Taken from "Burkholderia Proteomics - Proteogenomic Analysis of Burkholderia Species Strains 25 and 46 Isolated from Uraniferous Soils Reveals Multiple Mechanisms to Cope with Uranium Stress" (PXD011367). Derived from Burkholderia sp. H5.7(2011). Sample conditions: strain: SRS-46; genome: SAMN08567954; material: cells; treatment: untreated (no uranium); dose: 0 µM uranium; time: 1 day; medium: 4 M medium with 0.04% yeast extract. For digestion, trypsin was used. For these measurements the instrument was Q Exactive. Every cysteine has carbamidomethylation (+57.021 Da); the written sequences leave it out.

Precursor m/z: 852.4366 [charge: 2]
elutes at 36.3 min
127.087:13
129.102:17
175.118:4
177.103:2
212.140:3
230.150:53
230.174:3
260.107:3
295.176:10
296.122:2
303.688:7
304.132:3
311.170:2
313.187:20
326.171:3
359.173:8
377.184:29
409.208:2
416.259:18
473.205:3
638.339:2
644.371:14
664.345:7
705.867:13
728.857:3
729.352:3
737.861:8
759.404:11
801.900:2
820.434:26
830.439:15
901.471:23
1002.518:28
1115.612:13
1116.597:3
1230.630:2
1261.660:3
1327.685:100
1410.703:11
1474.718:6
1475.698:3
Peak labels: y_1 +R = 175.118; y_4 +AAV = 416.259; y_6 +LD = 644.371; y_7 +D = 759.404; y_8 +A = 830.439; y_9 +A = 901.471; y_10 +T = 1002.518; y_11 +L = 1115.612; y_12 +D = 1230.630; y_13 +P = 1327.685; y_13²⁺ = 664.345; y_14 +M[+15.9949] = 1474.718; y_14²⁺ = 737.861; b_2 +TK = 230.150; b_3 +M[+15.9949] = 377.184; y_14-CH4SO²⁺ = 705.867; y_14-H2O²⁺ = 728.857; y_14-NH3²⁺ = 729.352; b_2-H2O = 212.140; b_3-CH4SO = 313.187; b_3-H2O = 359.173; precursor-CH4SO²⁺ = 820.434; internal PDL = 326.171; internal M[+15.9949]PDL = 473.205
Sequences that fit: {"TKM[+15.9949]PDLTAADLDAAVR": "99%"}
Calculated monoisotopic mass: 1702.8560 Da
Precursor error: +1.6 ppm
Bond coverage: 11 of 15
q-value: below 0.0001
Neutral mass: 1702.859 Da